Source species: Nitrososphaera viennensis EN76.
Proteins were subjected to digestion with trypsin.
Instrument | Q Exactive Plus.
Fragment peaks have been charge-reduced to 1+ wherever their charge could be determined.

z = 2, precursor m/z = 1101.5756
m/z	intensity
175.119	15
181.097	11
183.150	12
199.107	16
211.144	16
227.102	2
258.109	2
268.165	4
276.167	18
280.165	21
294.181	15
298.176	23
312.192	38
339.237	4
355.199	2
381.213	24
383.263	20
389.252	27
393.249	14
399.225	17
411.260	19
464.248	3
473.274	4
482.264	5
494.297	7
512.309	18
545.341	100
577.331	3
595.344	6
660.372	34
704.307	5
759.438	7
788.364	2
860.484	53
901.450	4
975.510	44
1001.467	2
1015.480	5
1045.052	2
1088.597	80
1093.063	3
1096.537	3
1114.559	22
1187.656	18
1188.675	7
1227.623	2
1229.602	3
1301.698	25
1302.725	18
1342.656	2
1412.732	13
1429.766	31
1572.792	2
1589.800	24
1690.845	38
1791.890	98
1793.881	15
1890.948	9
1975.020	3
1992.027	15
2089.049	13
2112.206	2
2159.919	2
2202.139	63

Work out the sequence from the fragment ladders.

Neutral mass 2201.137 Da (precursor m/z 1101.5756, 2+).

y series, reading in from the C-terminus, initial value water plus a proton (19.018):
y1 175.119: +156.101 = R
y2 276.167: +101.048 = T
y3 389.252: +113.085 = L/I
y? 545.341: +156.089 = a gap (could be R, or G + V, in either order)
y? 660.372: +115.031 = D
y? 759.438: +99.066 = V
y? 860.484: +101.046 = T
y? 975.510: +115.026 = D
y? 1088.597: +113.087 = L/I
y? 1187.656: +99.059 = V
y? 1301.698: +114.042 = N
y? 1429.766: +128.068 = Q
y? 1589.800: +160.034 = C(+57.02)
y? 1690.845: +101.045 = T
y? 1791.890: +101.045 = T
y? 1890.948: +99.058 = V
y? 2089.049: +198.101 = a gap (could be P + T, in either order)
What is left from the last y ion to MH+: 113.09 = L/I

b ions read from the N-terminal end; the starting point is a proton (1.007):
b2 211.144: +210.137 = a gap (could be L/I + P, in either order)
b3 312.192: +101.048 = T
b4 411.260: +99.068 = V
b5 512.309: +101.049 = T
b? 901.450: +389.141 = an unread stretch
b? 1015.480: +114.030 = N
b? 1114.559: +99.079 = V
b? 1342.656: +228.097 = a gap (could be D + L/I, or E + V, or M + P, or N + N, in either order)

Between the cleavages of b 211.144 and y 2089.049, by the precursor mass: 97.04 = P

So far the sequence reads LPTVTTC[+57.0215]QNVLDTVD<156.089>LTR, with masses in place of the unread parts. I and L are not distinguished.

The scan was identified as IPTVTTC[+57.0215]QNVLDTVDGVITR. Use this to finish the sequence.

GV accounts for the 156.089 gap (calc. 156.090).
The whole peptide comes to 2201.136 Da, against 2201.137 measured.

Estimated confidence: 99%
Peak assignments: y1+ at 175.119 | internal PT-H2O at 181.097 | a2+ at 183.150 | internal PT at 199.107 | b2+ at 211.144 | y2+ at 276.167 | internal PTV-H2O at 280.165 | b3-H2O+ at 294.181 | internal PTV at 298.176 | b3+ at 312.192 | a4+ at 383.263 | y3+ at 389.252 | b4-H2O+ at 393.249 | internal PTVT at 399.225 | b4+ at 411.260 | b5-H2O+ at 494.297 | b5+ at 512.309 | y5+ at 545.341 | b6-H2O+ at 595.344 | y6+ at 660.372 | y7+ at 759.438 | y8+ at 860.484 | b8+ at 901.450 | y9+ at 975.510 | b9+ at 1015.480 | y10+ at 1088.597 | p-NH3++ at 1093.063 | b10-H2O+ at 1096.537 | b10+ at 1114.559 | y11+ at 1187.656 | y12+ at 1301.698 | b12+ at 1342.656 | y13-NH3+ at 1412.732 | y13+ at 1429.766 | y14+ at 1589.800 | y15+ at 1690.845 | y16+ at 1791.890 | y17+ at 1890.948 | y18+ at 1992.027 | y19+ at 2089.049 | p+ at 2202.139